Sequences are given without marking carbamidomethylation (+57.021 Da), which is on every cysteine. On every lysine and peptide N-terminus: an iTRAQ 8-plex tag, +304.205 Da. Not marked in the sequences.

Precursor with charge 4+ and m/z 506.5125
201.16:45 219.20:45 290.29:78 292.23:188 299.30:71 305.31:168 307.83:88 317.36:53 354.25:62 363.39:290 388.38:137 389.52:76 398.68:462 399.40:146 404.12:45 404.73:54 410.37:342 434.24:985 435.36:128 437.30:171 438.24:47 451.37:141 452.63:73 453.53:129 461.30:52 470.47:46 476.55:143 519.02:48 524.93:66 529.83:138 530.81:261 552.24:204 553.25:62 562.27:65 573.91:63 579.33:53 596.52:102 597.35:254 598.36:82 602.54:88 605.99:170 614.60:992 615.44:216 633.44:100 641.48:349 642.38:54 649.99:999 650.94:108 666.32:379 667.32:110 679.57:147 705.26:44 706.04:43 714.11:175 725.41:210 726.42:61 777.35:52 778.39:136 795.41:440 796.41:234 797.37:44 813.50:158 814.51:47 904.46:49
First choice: EYQAKENDFDR - confident
Modified residues: only the fixed ones
Monoisotopic mass: 2022.0268 Da
Precursor mass error: -2.9 ppm
Intensity explained: 59%
Bond coverage: 8 of 10
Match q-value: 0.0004
Peak labels:
201.16 45 ?
219.20 45 y3^2
290.29 78 y2
292.23 188 ?
299.30 71 ?
305.31 168 ?
307.83 88 ?
317.36 53 ?
354.25 62 ?
363.39 290 b3^2
388.38 137 ?
389.52 76 ?
398.68 462 ?
399.40 146 ?
404.12 45 ?
404.73 54 ?
410.37 342 ?
434.24 985 b1
435.36 128 b1 isotope
437.30 171 y3
438.24 47 y3 isotope
451.37 141 ?
452.63 73 ?
453.53 129 ?
461.30 52 ?
470.47 46 ?
476.55 143 y9^3
519.02 48 ?
524.93 66 ?
529.83 138 ?
530.81 261 y10^3
552.24 204 y4
553.25 62 y4 isotope
562.27 65 ?
573.91 63 ?
579.33 53 b2-H2O
596.52 102 ?
597.35 254 b2
598.36 82 b2 isotope
602.54 88 ?
605.99 170 ?
614.60 992 y7^2
615.44 216 ?
633.44 100 ?
641.48 349 ?
642.38 54 ?
649.99 999 y8^2
650.94 108 ?
666.32 379 y5
667.32 110 y5 isotope
679.57 147 b6^2
705.26 44 ?
706.04 43 ?
714.11 175 y9^2
725.41 210 b3
726.42 61 b3 isotope
777.35 52 y6-H2O
778.39 136 b4-H2O
795.41 440 y10^2 or y6
796.41 234 ?
797.37 44 ?
813.50 158 ?
814.51 47 ?
904.46 49 ?

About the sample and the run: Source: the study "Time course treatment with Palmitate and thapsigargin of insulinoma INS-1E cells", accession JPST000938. Source organism: Rattus rattus. The sample: material: INS-1E insulinoma cells; strain: INS-1E. Peptides were produced with trypsin as the protease. These are CID spectra acquired on LTQ Orbitrap Velos. Low-resolution MS/MS; allow 0.5 m/z on fragment masses.